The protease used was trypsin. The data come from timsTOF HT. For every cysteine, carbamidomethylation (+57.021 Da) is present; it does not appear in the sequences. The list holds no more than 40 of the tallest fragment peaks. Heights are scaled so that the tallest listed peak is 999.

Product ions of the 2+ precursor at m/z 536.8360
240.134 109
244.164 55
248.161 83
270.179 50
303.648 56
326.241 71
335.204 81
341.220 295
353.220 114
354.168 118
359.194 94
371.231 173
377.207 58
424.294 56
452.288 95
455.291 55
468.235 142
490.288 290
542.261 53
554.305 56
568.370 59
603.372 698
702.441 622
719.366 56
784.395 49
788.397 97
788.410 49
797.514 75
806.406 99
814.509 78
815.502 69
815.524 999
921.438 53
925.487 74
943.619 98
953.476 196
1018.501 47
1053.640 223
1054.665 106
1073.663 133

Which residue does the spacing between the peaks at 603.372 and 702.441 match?
Observed difference: 99.069. Matching residue: valine (V). Residue mass: 99.068.

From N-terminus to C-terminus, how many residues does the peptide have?
A total of 9 residues.

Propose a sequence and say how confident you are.
EKLVLLETK [confident, 99%]

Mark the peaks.
248.161: y2+
377.207: y3+
490.288: y4+
603.372: y5+
702.441: y6+
815.524: y7+
943.619: y8+
371.231: b3+
359.194: y3-H2O+
797.514: y7-H2O+
240.134: b2-H2O+
353.220: b3-H2O+
452.288: b4-H2O+
455.291: internal VLLE

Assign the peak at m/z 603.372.
The ion y5+ gives the peak at m/z 603.372; it corresponds to the last 5 residues (LLETK), charge 1+.